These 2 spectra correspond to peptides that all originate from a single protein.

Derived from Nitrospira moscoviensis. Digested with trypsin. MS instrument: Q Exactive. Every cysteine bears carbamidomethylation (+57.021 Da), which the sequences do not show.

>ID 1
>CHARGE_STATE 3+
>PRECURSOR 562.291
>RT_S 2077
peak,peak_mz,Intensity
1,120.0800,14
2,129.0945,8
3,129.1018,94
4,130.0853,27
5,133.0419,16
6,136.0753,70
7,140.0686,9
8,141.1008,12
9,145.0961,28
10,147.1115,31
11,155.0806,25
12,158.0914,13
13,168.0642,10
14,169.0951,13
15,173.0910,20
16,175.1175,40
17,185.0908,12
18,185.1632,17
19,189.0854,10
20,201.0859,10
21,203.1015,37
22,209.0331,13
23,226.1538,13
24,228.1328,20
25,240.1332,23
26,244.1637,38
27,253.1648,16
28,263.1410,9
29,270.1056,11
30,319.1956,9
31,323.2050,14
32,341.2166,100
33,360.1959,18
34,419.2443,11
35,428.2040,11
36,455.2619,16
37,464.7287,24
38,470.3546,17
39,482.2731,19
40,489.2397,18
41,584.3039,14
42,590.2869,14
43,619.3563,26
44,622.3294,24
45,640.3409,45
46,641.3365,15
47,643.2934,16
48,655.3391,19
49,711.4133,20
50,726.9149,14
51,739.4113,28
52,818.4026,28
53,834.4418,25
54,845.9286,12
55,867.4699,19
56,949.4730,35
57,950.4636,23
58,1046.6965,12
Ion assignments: 147.1115 [y1 +K], 244.1637 [y2 +P], 341.2166 [y3 +P], 455.2619 [y4 +N], 228.1328 [y4++], 584.3039 [y5 +E], 655.3391 [y6 +A], 818.4026 [y7 +Y], 482.2731 [b4], 640.3409 [b6 +GT], 739.4113 [b7 +V], 867.4699 [b8 +Q], 129.1018 [y1-H2O], 130.0853 [y1-NH3], 226.1538 [y2-H2O], 323.2050 [y3-H2O], 464.7287 [y8-H2O++], 253.1648 [b2-NH3], 175.1175 [b3-H2O++], 622.3294 [b6-H2O], 711.4133 [a7], 173.0910 [int. AE-CO], 201.0859 [int. AE], 270.1056 [int. PDG], 136.0753 [immonium Y]
Best hit: IRPDGTVQYAENPPK 0.99

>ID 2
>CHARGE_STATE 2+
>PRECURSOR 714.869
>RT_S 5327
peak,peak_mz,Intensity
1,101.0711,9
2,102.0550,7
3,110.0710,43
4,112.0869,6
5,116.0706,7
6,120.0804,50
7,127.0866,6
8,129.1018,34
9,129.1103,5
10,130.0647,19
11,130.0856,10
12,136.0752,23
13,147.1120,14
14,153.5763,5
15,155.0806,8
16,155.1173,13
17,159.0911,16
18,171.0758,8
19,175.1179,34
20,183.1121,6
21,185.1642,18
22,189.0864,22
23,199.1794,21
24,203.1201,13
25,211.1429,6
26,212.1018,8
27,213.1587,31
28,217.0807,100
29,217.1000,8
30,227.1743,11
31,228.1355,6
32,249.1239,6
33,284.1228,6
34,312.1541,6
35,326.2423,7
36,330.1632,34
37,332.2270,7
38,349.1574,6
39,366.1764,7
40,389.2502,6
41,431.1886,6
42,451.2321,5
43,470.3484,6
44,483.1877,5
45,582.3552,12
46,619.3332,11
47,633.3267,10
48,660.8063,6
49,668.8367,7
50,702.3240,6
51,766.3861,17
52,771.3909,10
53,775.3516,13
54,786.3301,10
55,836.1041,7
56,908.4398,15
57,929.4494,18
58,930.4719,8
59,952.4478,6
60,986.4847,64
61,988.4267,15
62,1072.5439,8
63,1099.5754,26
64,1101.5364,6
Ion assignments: 175.1179 [y1 +R], 389.2502 [y3 +LT], 619.3332 [y5 +TE], 929.4494 [y7 +YF], 986.4847 [y8 +G], 1099.5754 [y9 +I], 217.0807 [b2 +SE], 330.1632 [b3 +L], 312.1541 [b3-H2O], 189.0864 [a2], 102.0550 [immonium E], 112.0869 [immonium R-NH3], 120.0804 [immonium F], 136.0752 [immonium Y]
Best hit: SELIGYFTELTR 0.99

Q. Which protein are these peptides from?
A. Alpha-1,4-glucan:maltose-1-phosphate maltosyltransferase (glgE, A0A0K2GI06).

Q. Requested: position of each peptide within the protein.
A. IRPDGTVQYAENPPK (328-342), SELIGYFTELTR (441-452).

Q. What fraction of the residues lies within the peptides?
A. 27 of the 664 residues, or 4%.